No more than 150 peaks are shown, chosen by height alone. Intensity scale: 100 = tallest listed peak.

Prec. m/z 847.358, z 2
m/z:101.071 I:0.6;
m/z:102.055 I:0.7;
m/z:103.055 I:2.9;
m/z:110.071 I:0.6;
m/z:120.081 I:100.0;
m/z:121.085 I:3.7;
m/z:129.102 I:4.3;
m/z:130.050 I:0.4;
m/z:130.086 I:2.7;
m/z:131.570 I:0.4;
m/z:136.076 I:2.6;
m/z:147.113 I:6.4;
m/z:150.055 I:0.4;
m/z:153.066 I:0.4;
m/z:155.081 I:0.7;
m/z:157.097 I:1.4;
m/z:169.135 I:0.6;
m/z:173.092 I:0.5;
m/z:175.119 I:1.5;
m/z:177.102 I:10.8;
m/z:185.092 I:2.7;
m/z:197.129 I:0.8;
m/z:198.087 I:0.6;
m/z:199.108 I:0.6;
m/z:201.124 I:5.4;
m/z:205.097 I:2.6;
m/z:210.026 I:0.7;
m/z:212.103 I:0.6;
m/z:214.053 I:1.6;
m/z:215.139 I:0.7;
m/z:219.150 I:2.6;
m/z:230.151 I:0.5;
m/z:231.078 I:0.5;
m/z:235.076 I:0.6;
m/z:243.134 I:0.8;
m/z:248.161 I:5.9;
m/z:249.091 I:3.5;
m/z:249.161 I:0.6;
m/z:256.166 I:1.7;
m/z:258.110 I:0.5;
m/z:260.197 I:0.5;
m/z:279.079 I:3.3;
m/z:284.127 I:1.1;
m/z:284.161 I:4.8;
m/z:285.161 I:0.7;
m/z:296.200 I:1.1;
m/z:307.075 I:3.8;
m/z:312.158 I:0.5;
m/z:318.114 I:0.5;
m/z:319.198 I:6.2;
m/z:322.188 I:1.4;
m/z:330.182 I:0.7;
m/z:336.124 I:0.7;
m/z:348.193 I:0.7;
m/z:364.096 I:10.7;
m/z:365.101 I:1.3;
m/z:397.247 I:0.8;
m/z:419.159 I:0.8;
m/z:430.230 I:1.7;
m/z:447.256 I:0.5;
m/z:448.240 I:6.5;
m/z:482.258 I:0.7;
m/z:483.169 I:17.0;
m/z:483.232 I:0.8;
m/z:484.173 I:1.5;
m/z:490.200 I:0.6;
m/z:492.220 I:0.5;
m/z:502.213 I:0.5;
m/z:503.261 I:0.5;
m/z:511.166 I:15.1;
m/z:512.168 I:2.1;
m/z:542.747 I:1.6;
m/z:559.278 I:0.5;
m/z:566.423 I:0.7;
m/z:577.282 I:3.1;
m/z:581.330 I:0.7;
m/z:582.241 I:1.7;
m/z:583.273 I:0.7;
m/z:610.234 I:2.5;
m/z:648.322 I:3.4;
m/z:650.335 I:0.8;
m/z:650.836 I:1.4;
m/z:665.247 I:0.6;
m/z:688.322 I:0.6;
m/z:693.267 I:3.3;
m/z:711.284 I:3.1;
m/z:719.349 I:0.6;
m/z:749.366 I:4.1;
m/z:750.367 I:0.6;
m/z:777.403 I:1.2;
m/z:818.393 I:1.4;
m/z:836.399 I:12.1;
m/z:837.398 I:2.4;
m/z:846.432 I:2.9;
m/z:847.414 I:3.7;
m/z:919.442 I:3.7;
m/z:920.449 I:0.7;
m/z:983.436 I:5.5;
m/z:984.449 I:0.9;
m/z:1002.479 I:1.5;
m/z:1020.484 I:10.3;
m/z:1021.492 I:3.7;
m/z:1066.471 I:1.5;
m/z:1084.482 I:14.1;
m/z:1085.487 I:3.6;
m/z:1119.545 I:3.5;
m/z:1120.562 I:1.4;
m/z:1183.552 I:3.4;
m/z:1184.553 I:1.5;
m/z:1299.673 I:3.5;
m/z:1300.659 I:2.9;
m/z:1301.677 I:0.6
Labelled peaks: y1 +K (147.11); y2 +T (248.16); y3 +A (319.20); y4 +E (448.24); y5 +E (577.28); y6 +A (648.32); y7 +T (749.37); y8 +S (836.40); y9 +M[Oxidation] (983.44); y9^2 (492.22); y10 +T (1084.48); y10^2 (542.75); y11 +V (1183.55); b2 +C[Pyro-carbamidomethyl]Y (307.08); b3 +G (364.10); b4 +F (511.17); b5 +V (610.23); b6 +T (711.28); y1-H2O (129.10); y1-NH3 (130.09); y2-H2O (230.15); y4-H2O (430.23); y5-H2O (559.28); y8-H2O (818.39); y9-CH4SO (919.44); y10-CH4SO (1020.48); y10-H2O (1066.47); y11-H2O^2 (583.27); b6-H2O (693.27); a2 (279.08); a4 (483.17); a5 (582.24); int TA-H2O (155.08); int TA (173.09); int GF-CO (177.10); int VT (201.12); int GF (205.10); int TM[Oxidation]-H2O (231.08); int M[Oxidation]S (235.08); int TM[Oxidation] (249.09); int TM[Oxidation]S-H2O (318.11); int FVT-H2O (330.18); int TM[Oxidation]S (336.12); int FVT (348.19); imm E (102.06); imm F (120.08); imm Y (136.08); imm F 13C (121.09); y2 13C (249.16); b3 13C (365.10); a4 13C (484.17); b4 13C (512.17); y7 13C (750.37); y8 13C (837.40); y9-CH4SO 13C (920.45); y10-CH4SO 13C (1021.49); y10 13C (1085.49); y11 13C (1184.55)
Suggested sequence: C[Pyro-carbamidomethyl]YGFVTM[Oxidation]STAEEATK, favoured

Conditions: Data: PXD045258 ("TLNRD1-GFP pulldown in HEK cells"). The sample was sourced from Homo sapiens. Conditions of this sample: strain: HEK293T; material: cell lysate; genotype: transient expression of GFP-TLNRD1; treatment: GFP-TLNRD1 bait; medium: DMEM with 10% fetal bovine serum; extract: GFP-Trap pulldown. Enzyme used for proteolysis: trypsin. Instrument and fragmentation method: Orbitrap Fusion Lumos, HCD.